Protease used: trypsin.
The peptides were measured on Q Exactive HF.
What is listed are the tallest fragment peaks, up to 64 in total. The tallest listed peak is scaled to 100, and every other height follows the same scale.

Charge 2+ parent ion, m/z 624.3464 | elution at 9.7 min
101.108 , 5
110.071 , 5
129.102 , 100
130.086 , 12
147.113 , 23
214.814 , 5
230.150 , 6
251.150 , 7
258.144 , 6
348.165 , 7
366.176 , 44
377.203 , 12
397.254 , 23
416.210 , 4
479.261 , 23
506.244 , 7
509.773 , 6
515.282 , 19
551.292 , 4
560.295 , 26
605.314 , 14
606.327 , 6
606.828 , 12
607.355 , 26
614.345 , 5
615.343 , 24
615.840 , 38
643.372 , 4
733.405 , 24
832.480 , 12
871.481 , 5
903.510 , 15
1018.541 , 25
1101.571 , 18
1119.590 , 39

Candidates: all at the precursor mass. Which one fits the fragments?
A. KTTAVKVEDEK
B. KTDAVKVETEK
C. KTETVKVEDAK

Candidate B.

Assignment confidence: 0.99
Peak assignments: a1 101.11, y1-H2O 129.10, y1-NH3 130.09, y1 147.11, b2 230.15, b5++ 258.14, y3 377.20, b4 416.21, y4 506.24, y9++ 509.77, b5 515.28, b10++ 551.29, y10++ 560.30, y5 605.31, parent-H2O++ 615.34, parent-NH3++ 615.84, b6 643.37, y6 733.41, y7 832.48, b8 871.48, y8 903.51, y9 1018.54, b10 1101.57, y10 1119.59